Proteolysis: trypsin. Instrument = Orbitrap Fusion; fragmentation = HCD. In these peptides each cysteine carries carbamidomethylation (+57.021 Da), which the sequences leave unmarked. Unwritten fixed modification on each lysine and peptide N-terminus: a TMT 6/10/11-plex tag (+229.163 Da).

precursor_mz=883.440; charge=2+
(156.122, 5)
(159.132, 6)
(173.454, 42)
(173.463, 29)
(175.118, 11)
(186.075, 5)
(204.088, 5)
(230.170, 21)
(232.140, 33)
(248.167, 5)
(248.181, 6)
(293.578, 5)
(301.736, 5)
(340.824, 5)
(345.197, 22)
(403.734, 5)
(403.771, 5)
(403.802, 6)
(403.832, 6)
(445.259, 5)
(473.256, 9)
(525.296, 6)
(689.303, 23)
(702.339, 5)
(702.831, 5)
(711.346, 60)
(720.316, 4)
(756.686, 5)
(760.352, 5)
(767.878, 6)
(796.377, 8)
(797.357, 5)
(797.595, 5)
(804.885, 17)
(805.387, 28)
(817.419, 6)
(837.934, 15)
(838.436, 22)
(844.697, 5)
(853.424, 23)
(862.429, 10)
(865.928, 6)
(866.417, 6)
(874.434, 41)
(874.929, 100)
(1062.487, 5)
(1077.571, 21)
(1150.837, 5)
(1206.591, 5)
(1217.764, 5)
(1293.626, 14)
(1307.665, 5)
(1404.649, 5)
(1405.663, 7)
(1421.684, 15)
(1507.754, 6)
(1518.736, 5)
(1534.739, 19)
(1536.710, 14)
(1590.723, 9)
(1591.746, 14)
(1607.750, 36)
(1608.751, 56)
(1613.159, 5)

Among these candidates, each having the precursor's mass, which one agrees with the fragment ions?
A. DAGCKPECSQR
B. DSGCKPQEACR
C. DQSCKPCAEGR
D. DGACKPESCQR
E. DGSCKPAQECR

C: DQSCKPCAEGR. Matched b and y ions: 8 for A, 7 for B, 15 for C, 8 for D and 7 for E.

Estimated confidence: 99%
What each peak is: 874.929 (p-NH3++), 711.346 (y(10)++), 874.434 (p-H2O++), 232.140 (y(2)), 689.303 (y(6)), 345.197 (b(1)), 1077.571 (b(5)), 230.170 (whole tag), 1534.739 (b(9)), 1421.684 (y(10)), 1293.626 (y(9)), 1591.746 (b(10)), 175.118 (y(1)), 473.256 (b(2)), 796.377 (b(10)++), 1405.663 (y(10)-NH3 isotope), 767.878 (b(9)++), 1404.649 (y(10)-NH3), 702.339 (y(10)-H2O++), 1206.591 (y(8)), 702.831 (y(10)-NH3++), 445.259 (a(2)), 720.316 (b(4))